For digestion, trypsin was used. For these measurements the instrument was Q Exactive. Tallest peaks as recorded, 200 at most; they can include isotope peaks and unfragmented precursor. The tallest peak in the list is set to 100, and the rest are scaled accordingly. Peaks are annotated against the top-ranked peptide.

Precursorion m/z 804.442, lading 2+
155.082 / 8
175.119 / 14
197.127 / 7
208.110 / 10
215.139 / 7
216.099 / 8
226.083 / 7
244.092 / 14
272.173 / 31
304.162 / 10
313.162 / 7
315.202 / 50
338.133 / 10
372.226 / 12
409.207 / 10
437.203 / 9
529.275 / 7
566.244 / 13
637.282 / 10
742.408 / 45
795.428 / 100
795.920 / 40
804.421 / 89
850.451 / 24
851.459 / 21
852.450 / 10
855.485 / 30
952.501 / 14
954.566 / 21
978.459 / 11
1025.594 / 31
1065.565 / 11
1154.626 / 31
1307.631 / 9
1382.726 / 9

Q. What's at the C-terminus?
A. Arginine (R).

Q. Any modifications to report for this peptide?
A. The answer is no.

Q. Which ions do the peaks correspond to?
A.
mz,ion
175.12,y1
304.16,y2
742.41,y6
855.49,y7
954.57,y8
1025.59,y9
1154.63,y10
1382.73,y12
208.11,b2-H2O
338.13,b3-NH3
437.20,b4-NH3
566.24,b5-NH3
637.28,b6-NH3
795.43,precursor-H2O^2
197.13,int. PV

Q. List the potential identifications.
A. QPEVEAVLPVIEER, high